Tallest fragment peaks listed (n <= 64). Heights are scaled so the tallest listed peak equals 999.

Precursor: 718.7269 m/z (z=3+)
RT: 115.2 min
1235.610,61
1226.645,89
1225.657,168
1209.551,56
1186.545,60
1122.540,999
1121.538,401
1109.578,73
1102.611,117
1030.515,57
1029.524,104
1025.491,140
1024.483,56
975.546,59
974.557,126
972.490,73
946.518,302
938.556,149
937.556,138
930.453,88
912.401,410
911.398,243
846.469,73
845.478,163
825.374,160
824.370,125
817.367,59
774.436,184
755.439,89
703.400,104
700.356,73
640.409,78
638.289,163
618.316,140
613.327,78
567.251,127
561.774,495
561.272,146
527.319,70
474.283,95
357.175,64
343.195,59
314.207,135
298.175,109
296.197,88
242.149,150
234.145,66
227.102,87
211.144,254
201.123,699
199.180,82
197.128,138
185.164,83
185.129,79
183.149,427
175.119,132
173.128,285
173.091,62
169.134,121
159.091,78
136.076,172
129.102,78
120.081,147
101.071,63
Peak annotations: 234.145 [y2+], 703.400 [y7+], 774.436 [y8+], 845.478 [y9+], 946.518 [y10+], 1102.611 [y12+], 242.149 [b2+], 343.195 [b3+], 527.319 [b5+], 640.409 [b6+], 755.439 [b7+], 1109.578 [b11+], 129.102 [y1-H2O+], 201.123 [y4-NH3++], 357.175 [int. EAGV], 101.071 [immonium Q]
Matches:
1. IQTIAIDPEAGVTAADVAAISK, probability 0.99
Mods: none; Calculated monoisotopic mass: 2153.1580 Da; Share of listed intensity explained: 23%; Bond coverage: 12 of 21; Observed mass: 2153.159 Da; Residues the ladder does not order: I1-Q2, I4-A5, P8-A10, D16-I20, S21-K22
Probable co-eluting peptide: SLLPLSWAGGYDR (2+), giving 175.119 [y1+], 314.207 [b3+], 567.251 [y5+], 638.289 [y6+], 824.370 [y7+], 911.398 [y8+], 1024.483 [y9+], 1121.538 [y10+]

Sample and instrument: Proteolytic enzyme: trypsin. Fragmentation by HCD; spectra measured on Orbitrap Exploris 480.